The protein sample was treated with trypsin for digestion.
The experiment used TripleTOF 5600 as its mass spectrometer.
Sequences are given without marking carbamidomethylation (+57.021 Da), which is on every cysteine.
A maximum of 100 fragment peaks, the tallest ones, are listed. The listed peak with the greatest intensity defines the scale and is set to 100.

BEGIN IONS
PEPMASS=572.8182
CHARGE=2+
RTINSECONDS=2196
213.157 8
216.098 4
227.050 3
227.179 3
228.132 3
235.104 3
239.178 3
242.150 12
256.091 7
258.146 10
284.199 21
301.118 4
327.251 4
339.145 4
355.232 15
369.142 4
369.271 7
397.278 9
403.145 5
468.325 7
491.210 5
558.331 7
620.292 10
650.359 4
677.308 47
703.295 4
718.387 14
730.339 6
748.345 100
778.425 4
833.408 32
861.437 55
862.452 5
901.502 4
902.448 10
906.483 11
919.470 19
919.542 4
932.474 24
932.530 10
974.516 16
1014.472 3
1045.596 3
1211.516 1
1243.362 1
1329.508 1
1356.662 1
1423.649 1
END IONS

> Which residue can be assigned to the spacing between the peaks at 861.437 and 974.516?
The match is leucine or isoleucine (L/I): gap 113.079, residue mass 113.084.

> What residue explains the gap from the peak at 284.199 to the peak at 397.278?
With a residue mass of 113.084, leucine or isoleucine (L/I) matches the gap of 113.079.

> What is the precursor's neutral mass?
That works out to 1143.622 Da: (m/z − 1.00728) × 2.

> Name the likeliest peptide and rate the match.
GILIAGSEEQK (0.90)

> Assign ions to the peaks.
748.345: y7, 861.437: y8, 677.308: y6, 284.199: b3, 974.516: y9, 242.150: int IAG, 620.292: y5, 258.146: y2-NH3, 397.278: b4, 468.325: b5, 730.339: y7-H2O, 403.145: int GSEE, 216.098: int AGS